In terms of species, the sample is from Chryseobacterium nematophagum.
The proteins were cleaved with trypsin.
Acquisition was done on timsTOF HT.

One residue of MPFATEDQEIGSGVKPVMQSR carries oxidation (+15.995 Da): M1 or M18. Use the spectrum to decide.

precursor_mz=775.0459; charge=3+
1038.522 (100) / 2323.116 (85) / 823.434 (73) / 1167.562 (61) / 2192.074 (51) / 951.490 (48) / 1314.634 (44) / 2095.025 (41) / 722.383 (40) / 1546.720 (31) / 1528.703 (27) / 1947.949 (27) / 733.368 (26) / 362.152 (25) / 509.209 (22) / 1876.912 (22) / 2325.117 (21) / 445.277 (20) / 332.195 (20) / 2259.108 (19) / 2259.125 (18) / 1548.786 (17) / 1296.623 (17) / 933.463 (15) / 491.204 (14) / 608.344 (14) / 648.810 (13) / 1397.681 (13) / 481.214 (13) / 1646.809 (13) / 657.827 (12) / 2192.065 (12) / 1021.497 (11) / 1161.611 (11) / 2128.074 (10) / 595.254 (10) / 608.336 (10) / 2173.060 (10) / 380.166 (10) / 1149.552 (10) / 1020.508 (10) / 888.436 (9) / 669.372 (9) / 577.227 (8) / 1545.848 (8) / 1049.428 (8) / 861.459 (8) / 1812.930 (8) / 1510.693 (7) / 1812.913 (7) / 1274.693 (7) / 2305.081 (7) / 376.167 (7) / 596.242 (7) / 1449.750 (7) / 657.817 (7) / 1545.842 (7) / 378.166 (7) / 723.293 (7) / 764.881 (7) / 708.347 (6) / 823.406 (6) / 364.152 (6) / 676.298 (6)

The observation of y6 at 733.368, y18 at 1947.949 and y19 at 2095.025 is consistent with M18 and inconsistent with M1. MPFATEDQEIGSGVKPVM[Oxidation]QSR, modified at M18.

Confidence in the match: 99%
What each peak is: 376.17 -> b3, 669.37 -> y6-CH4SO, 733.37 -> y6, 861.46 -> y7, 888.44 -> y16^2, 1049.43 -> b9, 1161.61 -> y11, 1274.69 -> y12, 1646.81 -> y15, 1812.91 -> y17-CH4SO, 1876.91 -> y17, 1947.95 -> y18, 2095.03 -> y19, 2128.07 -> y20-CH4SO, 2192.07 -> y20, 2323.12 -> prec
Probably co-isolated: MTFESQTNYLNAK/2 at m/z 773.87, with 332.20 -> y3, 380.17 -> b3, 445.28 -> y4, 509.21 -> b4, 596.24 -> b5, 608.34 -> y5, 722.38 -> y6, 823.43 -> y7, 951.49 -> y8, 1038.52 -> y9, 1167.56 -> y10, 1314.63 -> y11